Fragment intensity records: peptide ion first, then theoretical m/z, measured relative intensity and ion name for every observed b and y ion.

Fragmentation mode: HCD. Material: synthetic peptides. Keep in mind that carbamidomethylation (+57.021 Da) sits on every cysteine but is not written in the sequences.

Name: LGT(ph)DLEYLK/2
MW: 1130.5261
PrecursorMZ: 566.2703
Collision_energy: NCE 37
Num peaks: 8
147.113 999 y1
171.113 450 b2
260.197 440 y2
423.260 549 y3
552.303 290 y4
665.387 460 y5
780.414 490 y6
1018.449 120 y8

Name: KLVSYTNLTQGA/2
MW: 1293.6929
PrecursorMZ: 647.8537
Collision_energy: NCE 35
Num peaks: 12
147.076 669 y2
242.186 180 b2
275.135 430 y3
341.255 639 b3
376.183 170 y4
428.287 160 b4
510.790 120 b9^2
591.350 450 b5
692.398 340 b6
806.441 999 b7
919.525 639 b8
1020.572 240 b9

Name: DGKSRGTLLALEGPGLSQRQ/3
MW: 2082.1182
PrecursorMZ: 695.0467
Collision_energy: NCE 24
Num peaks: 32
147.076 135 y1
303.178 54 y2
393.217 810 y7^2
408.222 54 b8^2
421.728 540 y8^2
431.236 81 y3
464.764 189 b9^2
486.249 108 y9^2
500.283 567 b10^2
518.268 432 y4
556.825 567 b11^2
578.309 54 y11^2
621.346 783 b12^2
631.352 108 y5
649.857 675 b13^2
688.374 162 y6
698.383 27 b14^2
726.894 108 b15^2
783.436 135 b16^2
785.426 756 y7
815.437 54 b8
826.952 54 b17^2
842.448 999 y8
891.995 27 y17^2
928.521 108 b9
971.490 486 y9
999.558 216 b10
1084.575 135 y10
1112.642 135 b11
1155.612 54 y11
1241.685 243 b12
1298.706 216 b13